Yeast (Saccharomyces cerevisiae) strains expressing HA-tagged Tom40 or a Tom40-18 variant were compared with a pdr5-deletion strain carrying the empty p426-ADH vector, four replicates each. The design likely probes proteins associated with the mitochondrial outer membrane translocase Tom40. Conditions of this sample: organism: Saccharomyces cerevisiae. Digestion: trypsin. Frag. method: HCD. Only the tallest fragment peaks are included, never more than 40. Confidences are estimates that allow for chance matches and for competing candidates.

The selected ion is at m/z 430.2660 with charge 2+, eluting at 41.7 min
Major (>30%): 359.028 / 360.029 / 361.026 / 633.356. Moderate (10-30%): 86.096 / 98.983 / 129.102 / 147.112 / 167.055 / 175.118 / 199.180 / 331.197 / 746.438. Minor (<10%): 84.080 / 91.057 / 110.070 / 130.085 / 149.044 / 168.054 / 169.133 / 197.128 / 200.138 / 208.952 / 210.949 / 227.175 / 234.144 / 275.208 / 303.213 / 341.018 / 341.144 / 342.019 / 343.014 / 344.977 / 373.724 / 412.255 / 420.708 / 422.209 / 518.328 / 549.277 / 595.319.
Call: LLDATAKK - very strong, 99%
Modifications: none
Formula: C38H70N10O12
Theoretical neutral mass: 858.5175 Da
Mass error: -0.0 ppm
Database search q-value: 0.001
Order not shown by the fragments: A4-A6
Interpreted peaks:
147.112,y1
275.208,y2
518.328,y5
633.356,y6
746.438,y7
373.724,y7 2+
227.175,b2
129.102,y1-H2O
130.085,y1-NH3
199.180,a2
84.080,immonium K-NH3
86.096,immonium L/I